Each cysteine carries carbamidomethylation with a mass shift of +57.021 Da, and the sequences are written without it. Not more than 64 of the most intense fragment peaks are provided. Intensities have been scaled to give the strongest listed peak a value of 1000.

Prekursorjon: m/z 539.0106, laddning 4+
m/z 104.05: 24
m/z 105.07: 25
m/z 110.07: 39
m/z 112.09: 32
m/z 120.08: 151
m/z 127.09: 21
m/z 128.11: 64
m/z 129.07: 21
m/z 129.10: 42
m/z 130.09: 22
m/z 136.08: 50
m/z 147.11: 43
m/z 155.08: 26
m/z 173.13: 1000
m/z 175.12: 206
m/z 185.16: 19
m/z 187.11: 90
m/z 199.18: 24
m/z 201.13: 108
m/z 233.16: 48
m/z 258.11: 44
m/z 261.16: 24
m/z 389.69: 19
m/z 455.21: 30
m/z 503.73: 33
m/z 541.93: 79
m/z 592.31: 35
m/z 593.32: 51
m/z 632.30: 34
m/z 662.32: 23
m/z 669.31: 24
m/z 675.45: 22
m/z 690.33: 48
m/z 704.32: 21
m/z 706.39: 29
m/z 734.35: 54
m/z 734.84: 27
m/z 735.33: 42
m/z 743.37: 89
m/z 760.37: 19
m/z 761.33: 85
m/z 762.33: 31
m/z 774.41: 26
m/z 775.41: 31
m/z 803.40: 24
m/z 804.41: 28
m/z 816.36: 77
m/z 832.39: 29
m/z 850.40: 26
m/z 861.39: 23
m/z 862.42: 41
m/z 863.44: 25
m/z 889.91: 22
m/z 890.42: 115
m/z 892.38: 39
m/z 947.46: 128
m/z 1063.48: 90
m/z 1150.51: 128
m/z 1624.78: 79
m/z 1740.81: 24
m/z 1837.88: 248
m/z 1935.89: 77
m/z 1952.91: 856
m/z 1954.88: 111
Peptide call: SIDVDRGFLSGPMGSGMRDR
Reliability: 0.99
Lower-ranked matches: -
Elemental formula: C88H145N29O30S2 | Monoisotopic mass: 2152.0154 Da | Precursor mass error: -1.0 ppm | Backbone bonds with an ion: 13 of 19 | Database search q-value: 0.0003
Fragment ions:
mz,ion
173.13,a2
1952.91,y18
1837.88,y17
175.12,y1
120.08,immonium F
1150.51,y11
201.13,b2
1063.48,y10
743.37,b7
761.33,y7-NH3
541.93,y15^3
1935.89,y18-NH3
734.35,y14^2
233.16,int(FL-CO)
892.38,y8-NH3
632.30,y12^2
503.73,y9^2
112.09,immonium R-NH3
455.21,y8^2
155.08,int(GP)
261.16,int(FL)
803.40,y15-H2O^2
104.05,immonium M
861.39,y16-NH3^2
704.32,y6-NH3
127.09,int(GP-CO)
760.37,b15^2
389.69,y7^2

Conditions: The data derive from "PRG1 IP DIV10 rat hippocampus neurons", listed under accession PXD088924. Sample: Rattus norvegicus. Recorded for this sample: material: primary hippocampal neurons, immunoprecipitate; time: 10 days in vitro. Digestion enzyme: trypsin. Acquired on Q Exactive HF-X. Fragment m/z values are singly charged equivalents where a charge could be assigned, and as recorded otherwise.